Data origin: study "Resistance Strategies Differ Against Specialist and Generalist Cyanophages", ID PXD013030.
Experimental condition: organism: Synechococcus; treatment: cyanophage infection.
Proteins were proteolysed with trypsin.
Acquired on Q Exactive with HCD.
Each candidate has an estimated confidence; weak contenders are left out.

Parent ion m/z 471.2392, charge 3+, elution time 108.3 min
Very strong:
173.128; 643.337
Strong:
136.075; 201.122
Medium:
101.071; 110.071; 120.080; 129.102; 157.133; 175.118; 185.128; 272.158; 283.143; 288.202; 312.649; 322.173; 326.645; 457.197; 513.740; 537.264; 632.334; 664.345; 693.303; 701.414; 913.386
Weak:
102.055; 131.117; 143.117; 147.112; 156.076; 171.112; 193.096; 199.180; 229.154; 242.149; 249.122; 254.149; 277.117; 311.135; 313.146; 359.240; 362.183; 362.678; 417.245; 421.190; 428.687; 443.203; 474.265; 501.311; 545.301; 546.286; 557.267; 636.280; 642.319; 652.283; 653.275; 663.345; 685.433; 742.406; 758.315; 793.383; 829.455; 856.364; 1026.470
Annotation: 175.118 = y1 | 288.202 = y2 | 417.245 = y3 | 546.286 = y4 | 643.337 = y5 | 322.173 = y5(2+) | 742.406 = y6 | 557.267 = y9(2+) | 642.319 = y11(2+) | 652.283 = b6-H2O | 326.645 = b6-H2O(2+) | 101.071 = a1 | 102.055 = imm(E) | 110.071 = imm(H)
First choice: QGLSM(ox)HVPEELR
Match confidence: very high
Other contenders: none
Theoretical neutral mass: 1410.6925 Da | Measured neutral mass: 1410.696 Da | Order not shown by the fragments: G2-L3, S4-H6